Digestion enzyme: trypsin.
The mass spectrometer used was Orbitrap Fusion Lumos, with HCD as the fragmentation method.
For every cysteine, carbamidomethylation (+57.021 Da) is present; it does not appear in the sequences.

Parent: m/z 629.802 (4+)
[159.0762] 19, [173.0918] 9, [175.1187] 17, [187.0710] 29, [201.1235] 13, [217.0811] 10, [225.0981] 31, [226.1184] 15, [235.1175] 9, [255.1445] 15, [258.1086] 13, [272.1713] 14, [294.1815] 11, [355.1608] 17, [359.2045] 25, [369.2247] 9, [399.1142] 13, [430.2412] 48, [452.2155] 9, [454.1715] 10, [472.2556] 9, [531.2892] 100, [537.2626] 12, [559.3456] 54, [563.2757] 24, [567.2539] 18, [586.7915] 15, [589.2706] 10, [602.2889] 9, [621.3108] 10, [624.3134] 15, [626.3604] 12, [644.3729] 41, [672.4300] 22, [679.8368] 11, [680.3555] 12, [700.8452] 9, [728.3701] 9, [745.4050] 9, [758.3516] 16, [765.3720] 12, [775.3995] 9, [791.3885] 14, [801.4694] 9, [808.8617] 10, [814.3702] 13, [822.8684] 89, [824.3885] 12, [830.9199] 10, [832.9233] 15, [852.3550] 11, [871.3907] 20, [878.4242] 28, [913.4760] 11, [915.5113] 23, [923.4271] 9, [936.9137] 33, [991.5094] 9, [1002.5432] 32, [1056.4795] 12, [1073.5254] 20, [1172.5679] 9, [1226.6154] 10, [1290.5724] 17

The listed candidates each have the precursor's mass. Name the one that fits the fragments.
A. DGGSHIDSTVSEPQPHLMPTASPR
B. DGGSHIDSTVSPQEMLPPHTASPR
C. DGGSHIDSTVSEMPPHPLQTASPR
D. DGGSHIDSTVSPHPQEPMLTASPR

Answer: D, DGGSHIDSTVSPHPQEPMLTASPR. How many b and y ions does each candidate match? 10 for A, 9 for B, 9 for C and 15 for D.

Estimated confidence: 99%
Peak identities: 531.2892 -> y5 | 822.8684 -> b16++ | 430.2412 -> y4 | 644.3729 -> y6 | 936.9137 -> b18++ | 225.0981 -> int. SH | 359.2045 -> y3 | 871.3907 -> b17++ | 159.0762 -> int. AS | 567.2539 -> b6 | 1290.5724 -> b13 | 175.1187 -> y1 | 355.1608 -> int. PQE | 758.3516 -> b15++ | 255.1445 -> y2-NH3 | 586.7915 -> y22++++ | 226.1184 -> int. PQ | 272.1713 -> y2 | 258.1086 -> int. QE | 201.1235 -> int. TV | 626.3604 -> y6-H2O | 765.3720 -> y14-H2O++ | 852.3550 -> b9-H2O | 454.1715 -> b5 | 1226.6154 -> y11 | 589.2706 -> int. PHPQE | 1172.5679 -> y22++ | 235.1175 -> int. PH | 452.2155 -> int. PQEP | 173.0918 -> int. TA